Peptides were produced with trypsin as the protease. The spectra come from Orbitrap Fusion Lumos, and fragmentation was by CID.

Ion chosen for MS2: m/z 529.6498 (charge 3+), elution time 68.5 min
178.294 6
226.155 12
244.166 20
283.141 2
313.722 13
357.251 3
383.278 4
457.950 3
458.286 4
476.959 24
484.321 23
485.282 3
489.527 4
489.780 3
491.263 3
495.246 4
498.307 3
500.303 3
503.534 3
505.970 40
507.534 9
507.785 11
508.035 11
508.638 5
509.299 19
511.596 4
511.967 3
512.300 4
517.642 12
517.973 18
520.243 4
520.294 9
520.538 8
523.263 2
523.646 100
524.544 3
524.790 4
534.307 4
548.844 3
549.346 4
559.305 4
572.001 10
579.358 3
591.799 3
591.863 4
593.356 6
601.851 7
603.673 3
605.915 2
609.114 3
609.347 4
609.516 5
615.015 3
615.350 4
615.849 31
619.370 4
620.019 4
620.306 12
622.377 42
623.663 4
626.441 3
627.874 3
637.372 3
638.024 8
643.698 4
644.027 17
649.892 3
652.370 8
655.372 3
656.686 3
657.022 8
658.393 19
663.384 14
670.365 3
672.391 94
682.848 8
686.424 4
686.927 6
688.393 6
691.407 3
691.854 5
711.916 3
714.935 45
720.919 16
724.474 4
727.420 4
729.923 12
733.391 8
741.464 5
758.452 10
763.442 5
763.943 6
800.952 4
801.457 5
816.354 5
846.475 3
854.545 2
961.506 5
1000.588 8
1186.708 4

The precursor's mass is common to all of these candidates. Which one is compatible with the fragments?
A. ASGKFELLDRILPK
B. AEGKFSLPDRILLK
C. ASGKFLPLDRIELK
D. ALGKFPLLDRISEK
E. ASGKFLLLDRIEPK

Result: A, ASGKFELLDRILPK. In terms of matched b and y ions, the counts are 21 for A, 6 for B, 7 for C, 3 for D and 9 for E.

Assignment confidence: 0.99
Peak identities: y2 at 244.166, y3 at 357.251, y5 at 626.441, y5(2+) at 313.722, y6 at 741.464, y7 at 854.545, y8(2+) at 484.321, y9(2+) at 548.844, y10(2+) at 622.377, y11(2+) at 686.424, y11(3+) at 457.950, y12(2+) at 714.935, y12(3+) at 476.959, y13(2+) at 758.452, y13(3+) at 505.970, b5 at 491.263, b6 at 620.306, b7 at 733.391, b8 at 846.475, b9 at 961.506, b10(2+) at 559.305, b11(2+) at 615.849, b12(2+) at 672.391, b13(2+) at 720.919, y2-18 at 226.155, b12-18(2+) at 663.384, b13-18(2+) at 711.916, prec-18(3+) at 523.646, int. RIL at 383.278, int. LLDR at 498.307, y11(3+) isotope at 458.286, y11(2+) isotope at 686.927